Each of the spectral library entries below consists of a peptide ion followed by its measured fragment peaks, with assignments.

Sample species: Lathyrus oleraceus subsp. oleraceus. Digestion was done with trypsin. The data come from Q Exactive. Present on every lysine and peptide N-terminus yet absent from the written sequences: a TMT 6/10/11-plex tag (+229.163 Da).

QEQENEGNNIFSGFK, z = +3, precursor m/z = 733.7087
120.0810: 281 F immonium
169.0608: 58
200.1392: 83
212.0664: 69
226.0820: 77 internal EN-H2O
230.1702: 604 cleaved tag
244.0928: 82 internal EN
253.2477: 685
255.2561: 734
257.2611: 702
259.2678: 673
269.0880: 101
330.2338: 119 a1
358.2285: 373 b1
376.2755: 519 y1
380.1198: 117
459.2758: 102 a2
487.2715: 552 b2
504.2987: 113
523.3444: 289 y2
580.3654: 620 y3
587.3349: 137 a3
615.3298: 575 b3
667.3974: 778 y4
716.3774: 218 a4
744.3723: 698 b4
761.4011: 78
814.4658: 1000 y5
830.4183: 90 a5
841.3893: 85 b5-NH3
858.4159: 543 b5
959.4620: 120 a6
969.4458: 76 b6-H2O
987.4584: 512 b6
1044.4810: 191 b7
1157.5403: 162
1158.5239: 164 b8
1238.5168: 68
1255.5399: 171 b9-NH3
1272.5673: 184 b9
Probability: 99%

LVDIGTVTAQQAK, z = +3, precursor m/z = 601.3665
120.0807: 63
145.0971: 49
173.1284: 71 internal TV-CO
173.1496: 43
175.1189: 47
183.1128: 56 internal TV-H2O
200.1028: 51 internal AQ
201.1234: 64 internal TV
230.1701: 602 cleaved tag
253.2483: 1000
255.2530: 778
257.2610: 527
259.2671: 356
273.2123: 69
301.2072: 102
315.2593: 96 a1
343.2538: 207 b1
376.2754: 445 y1
414.2912: 107
442.3226: 113 b2
447.3129: 442 y2
513.3599: 73
557.3496: 856 b3
575.3710: 204 y3
670.4333: 212 b4
685.4175: 82 y4-H2O
686.4039: 115 y4-NH3
703.4296: 89 y4
727.4546: 380 b5
774.4653: 67 y5
800.5059: 111 a6
810.4919: 319 b6-H2O
827.4183: 42
828.5021: 298 b6
875.5162: 47 y6
881.5665: 101
971.5826: 56
992.5965: 56
1010.6050: 84 b8-H2O
1201.6372: 90
Probability: 99%